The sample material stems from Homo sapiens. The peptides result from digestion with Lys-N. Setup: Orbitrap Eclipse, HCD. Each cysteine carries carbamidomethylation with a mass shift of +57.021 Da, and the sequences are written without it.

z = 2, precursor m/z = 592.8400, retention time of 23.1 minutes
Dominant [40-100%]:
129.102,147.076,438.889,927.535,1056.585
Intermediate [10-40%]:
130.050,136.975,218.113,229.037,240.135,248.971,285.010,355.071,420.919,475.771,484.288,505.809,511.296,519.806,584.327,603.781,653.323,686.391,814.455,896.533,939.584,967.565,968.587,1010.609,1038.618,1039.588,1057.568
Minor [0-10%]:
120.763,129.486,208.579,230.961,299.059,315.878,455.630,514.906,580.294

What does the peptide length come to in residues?
10 residues long.

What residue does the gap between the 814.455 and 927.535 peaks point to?
They sit 113.080 apart, and that matches leucine or isoleucine (L/I) (residue mass 113.084).

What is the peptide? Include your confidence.
1) KELQRLQAAQ	firm, 99%

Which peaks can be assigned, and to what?
927.535: y8
1056.585: y9
147.076: y1
1038.618: b9
519.806: b9(2+)
584.327: p-NH3(2+)
130.050: y1-NH3
484.288: b8(2+)
814.455: y7
1010.609: a9
218.113: y2
967.565: b8
475.771: b8-NH3(2+)
240.135: b2-H2O
896.533: b7
686.391: y6
511.296: b9-NH3(2+)

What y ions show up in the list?
y1, y2, y6, y7, y8 and y9.

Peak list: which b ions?
b7, b8 and b9.

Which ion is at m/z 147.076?
The ion at m/z 147.076 is y1, corresponding to the last residue (Q), charge 1+.

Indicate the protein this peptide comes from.
Kinesin-like protein KIF21A (KIF21A, Q7Z4S6), residues 730 to 739.